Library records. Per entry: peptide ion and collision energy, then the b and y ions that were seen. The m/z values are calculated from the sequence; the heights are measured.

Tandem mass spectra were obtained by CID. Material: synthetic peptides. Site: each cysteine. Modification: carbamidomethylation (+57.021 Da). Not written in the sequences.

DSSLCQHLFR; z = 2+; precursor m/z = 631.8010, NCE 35
203.066 1 b2
290.098 3 b3
322.187 22 y2
403.182 3 b4
430.713 9 y6^2
435.271 22 y3
487.255 19 y7^2
530.771 38 y8^2
544.745 3 b9^2
563.213 6 b5
572.330 31 y4
574.287 100 y9^2
691.272 3 b6
700.389 26 y5
828.331 11 b7
860.420 48 y6
941.415 15 b8
973.504 10 y7
1060.536 5 y8
1088.483 12 b9

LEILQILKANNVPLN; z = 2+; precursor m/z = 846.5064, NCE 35
343.198 46 y3
356.218 1 b3
442.266 7 y4
469.302 1 b4
556.309 2 y5
597.361 2 b5
625.877 1 b11^2
670.352 3 y6
675.411 8 b12^2
710.445 20 b6
723.938 2 b13^2
741.389 6 y7
780.480 9 b14^2
789.964 2 y14^2
823.529 11 b7
869.484 10 y8
951.624 5 b8
982.568 7 y9
1022.661 7 b9
1095.652 3 y10
1136.704 5 b10
1223.711 2 y11
1250.747 10 b11
1349.815 100 b12

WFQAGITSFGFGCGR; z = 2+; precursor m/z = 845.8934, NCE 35
334.155 6 b2
392.171 4 y3
400.679 1 y7^2
444.195 1 y8^2
449.193 16 y4
462.214 12 b3
533.251 8 b4
590.272 5 b5
596.261 10 y5
653.282 43 y6
679.320 22 y13^2
703.356 29 b6
752.854 5 y14^2
800.351 32 y7
804.404 12 b7
887.383 42 y8
891.436 6 b8
988.431 100 y9
1038.504 9 b9
1095.526 5 b10
1101.515 17 y10
1158.536 50 y11
1229.573 41 y12
1242.594 10 b11
1299.616 3 b12
1357.632 14 y13
1459.646 2 b13

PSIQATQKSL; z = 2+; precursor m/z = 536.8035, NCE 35
185.092 9 b2
219.134 18 y2
298.176 10 b3
347.229 17 y3
426.235 26 b4
427.740 17 b8^2
444.761 12 y8^2
471.256 100 b9^2
475.287 10 y4
488.277 3 y9^2
497.272 21 b5
576.335 20 y5
598.320 8 b6
647.372 29 y6
726.378 26 b7
775.431 28 y7
854.473 43 b8
888.515 18 y8
941.505 5 b9
975.547 6 y9

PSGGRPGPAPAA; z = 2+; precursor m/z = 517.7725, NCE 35
185.092 6 b2
258.145 42 y3
329.182 1 y4
389.204 10 b9^2
425.730 5 y10^2
426.235 4 y5
437.730 34 b10^2
455.236 27 b5
469.246 8 y11^2
473.249 100 b11^2
483.256 3 y6
580.309 25 y7
609.310 8 b7
736.410 2 y8
777.400 76 b9
793.432 3 y9
850.453 30 y10
937.485 28 y11

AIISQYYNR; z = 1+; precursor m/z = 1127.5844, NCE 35
385.245 19 b4
452.225 36 y3
513.303 28 b5
615.289 58 y4
676.366 100 b6
743.347 61 y5
830.379 64 y6
839.430 28 b7
943.463 53 y7
953.473 21 b8
1056.547 12 y8

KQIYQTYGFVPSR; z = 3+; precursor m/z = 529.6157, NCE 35
175.119 2 y1
180.106 4 y3^2
229.640 5 y4^2
262.151 2 y2
303.174 5 y5^2
331.187 10 b5^2
359.204 100 y3
370.245 6 b3
381.711 9 b6^2
413.216 14 y7^2
458.272 36 y4
463.243 16 b7^2
463.740 21 y8^2
491.753 17 b8^2
533.308 3 b4
565.287 46 b9^2
605.341 44 y5
609.301 6 y10^2
614.822 52 b10^2
661.367 7 b5
662.362 91 y6
663.348 32 b11^2
665.843 2 y11^2
729.872 3 y12^2
762.414 18 b6
825.425 7 y7
925.478 12 b7
926.473 7 y8
982.499 6 b8
1129.568 3 b9
1228.636 2 b10

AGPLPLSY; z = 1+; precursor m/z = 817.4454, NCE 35
269.113 4 y2
339.203 4 b4
382.197 1 y3
436.255 3 b5
479.250 100 y4
549.340 28 b6
592.334 2 y5
636.372 34 b7
689.387 23 y6
746.408 1 y7

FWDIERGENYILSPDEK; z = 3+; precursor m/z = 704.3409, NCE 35
244.621 1 y4^2
276.155 4 y2
334.155 14 b2
344.679 2 y6^2
391.182 3 y3
401.221 2 y7^2
449.182 7 b3
482.753 2 y8^2
488.235 12 y4
517.241 3 b8^2
562.266 3 b4
574.262 8 b9^2
575.267 50 y5
632.806 2 y11^2
655.794 31 b10^2
688.351 100 y6
691.309 3 b5
712.336 16 b11^2
768.878 26 b12^2
775.378 13 y13^2
801.435 25 y7
812.394 6 b13^2
831.920 12 y14^2
847.410 3 b6
889.434 93 y15^2
904.431 1 b7
918.434 3 b15^2
964.499 5 y8
982.473 4 y16^2
1033.474 5 b8
1078.542 4 y9
1147.517 4 b9
1310.580 9 b10
1423.664 2 b11

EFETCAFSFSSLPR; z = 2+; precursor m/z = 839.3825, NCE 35
272.172 40 y2
277.118 2 b2
385.256 16 y3
406.161 3 b3
472.288 25 y4
506.267 2 y9^2
507.209 3 b4
559.320 58 y5
586.282 2 y10^2
636.806 6 y11^2
667.239 7 b5
701.327 6 y12^2
706.388 37 y6
738.276 14 b6
793.420 100 y7
885.345 21 b7
940.489 63 y8
972.377 9 b8
1011.526 42 y9
1119.445 12 b9
1171.556 30 y10
1206.477 9 b10
1272.604 23 y11
1293.509 5 b11
1401.647 6 y12
1406.593 24 b12

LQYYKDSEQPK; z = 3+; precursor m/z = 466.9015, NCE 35
242.150 14 b2
372.224 1 y3
405.213 1 b3
406.203 1 b6^2
416.214 2 y7^2
497.746 5 y8^2
579.277 100 y9^2
588.299 2 y5
643.307 14 y10^2
703.326 2 y6

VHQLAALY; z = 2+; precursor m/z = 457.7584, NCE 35
182.081 54 y1
237.135 1 b2
295.165 21 y2
310.679 3 b6^2
366.202 7 y3
367.221 27 b7^2
437.239 3 y4
478.277 3 b4
549.314 11 b5
550.324 4 y5
620.352 29 b6
733.436 100 b7

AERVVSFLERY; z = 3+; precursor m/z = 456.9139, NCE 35
182.081 3 y1
201.087 3 b2
228.632 1 b4^2
278.166 11 b5^2
290.658 33 y4^2
321.682 11 b6^2
338.182 10 y2
357.188 6 b3
364.192 46 y5^2
395.216 27 b7^2
407.708 28 y6^2
457.243 1 y7^2
467.225 100 y3
516.280 5 b9^2
555.325 27 b5
580.309 80 y4
584.827 7 y9^2
594.330 24 b10^2
642.357 27 b6
649.349 2 y10^2
727.377 15 y5
789.425 21 b7
814.409 14 y6